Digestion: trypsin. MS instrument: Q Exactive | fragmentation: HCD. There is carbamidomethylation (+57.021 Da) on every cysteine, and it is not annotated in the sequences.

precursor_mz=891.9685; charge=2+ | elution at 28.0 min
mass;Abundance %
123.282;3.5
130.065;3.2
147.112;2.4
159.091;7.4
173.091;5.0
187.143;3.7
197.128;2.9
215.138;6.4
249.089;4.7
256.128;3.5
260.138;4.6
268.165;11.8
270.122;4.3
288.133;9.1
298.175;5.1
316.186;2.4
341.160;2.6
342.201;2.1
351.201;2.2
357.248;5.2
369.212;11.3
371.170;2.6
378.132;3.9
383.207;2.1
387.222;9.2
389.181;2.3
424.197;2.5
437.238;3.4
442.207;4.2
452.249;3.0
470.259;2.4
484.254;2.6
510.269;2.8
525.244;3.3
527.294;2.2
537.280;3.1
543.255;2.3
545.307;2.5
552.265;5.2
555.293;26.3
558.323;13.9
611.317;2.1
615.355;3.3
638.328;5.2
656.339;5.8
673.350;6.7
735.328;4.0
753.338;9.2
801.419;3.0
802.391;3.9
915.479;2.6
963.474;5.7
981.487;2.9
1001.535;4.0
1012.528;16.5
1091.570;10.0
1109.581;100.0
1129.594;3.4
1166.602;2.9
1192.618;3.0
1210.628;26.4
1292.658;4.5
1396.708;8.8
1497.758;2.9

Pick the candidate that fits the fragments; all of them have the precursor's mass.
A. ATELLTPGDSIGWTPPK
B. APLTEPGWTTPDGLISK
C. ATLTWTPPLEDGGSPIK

C

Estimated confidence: confident, 99%
Fragment matches: 147.112 is y1 | 159.091 is imm(W) | 173.091 is b2 | 187.143 is int TL-CO | 197.128 is int TL-H2O | 215.138 is int TL | 260.138 is int TW-CO | 268.165 is b3-H2O | 270.122 is int TW-H2O | 288.133 is int TW | 298.175 is int SPI | 316.186 is int TLT | 357.248 is y3 | 369.212 is b4-H2O | 371.170 is int TWT-H2O | 387.222 is b4 | 389.181 is int TWT | 437.238 is int PPLE | 552.265 is int PPLED | 555.293 is y11(2+) | 558.323 is y6 | 656.339 is b6-H2O | 673.350 is y7 | 802.391 is y8 | 915.479 is y9 | 1012.528 is y10 | 1091.570 is y11-H2O | 1109.581 is y11 | 1192.618 is y12-H2O | 1210.628 is y12 | 1396.708 is y13 | 1497.758 is y14